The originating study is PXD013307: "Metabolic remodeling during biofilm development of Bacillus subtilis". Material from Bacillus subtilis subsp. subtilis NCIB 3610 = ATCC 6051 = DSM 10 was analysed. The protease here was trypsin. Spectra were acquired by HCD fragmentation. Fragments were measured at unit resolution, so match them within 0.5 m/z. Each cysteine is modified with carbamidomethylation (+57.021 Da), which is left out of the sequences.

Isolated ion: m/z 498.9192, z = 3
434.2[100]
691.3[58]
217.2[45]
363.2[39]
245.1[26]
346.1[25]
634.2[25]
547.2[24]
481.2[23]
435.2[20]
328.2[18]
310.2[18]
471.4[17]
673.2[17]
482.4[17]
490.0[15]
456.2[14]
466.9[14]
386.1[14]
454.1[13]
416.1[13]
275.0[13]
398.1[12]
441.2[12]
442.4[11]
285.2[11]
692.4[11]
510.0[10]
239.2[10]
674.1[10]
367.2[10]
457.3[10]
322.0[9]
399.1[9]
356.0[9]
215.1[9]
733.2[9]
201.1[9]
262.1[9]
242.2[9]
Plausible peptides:
- IMTICNAGSIATSR, 99%
Calculated monoisotopic mass: 1493.7330 Da
Precursor error: +1.8 ppm
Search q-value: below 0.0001
Neutral mass: 1493.736 Da
Residues the ladder does not order: I1-M2, T3-N6, A7-G8, S13-R14
Fragment ions: 217.2 [a2], 245.1 [b2], 262.1 [y2], 346.1 [b3 or y7^2], 363.2 [y3], 434.2 [y4], 435.2 [y4 isotope], 441.2 [b4-H2O], 547.2 [y5], 634.2 [y6], 691.3 [y7 or y13^2], 733.2 [b6]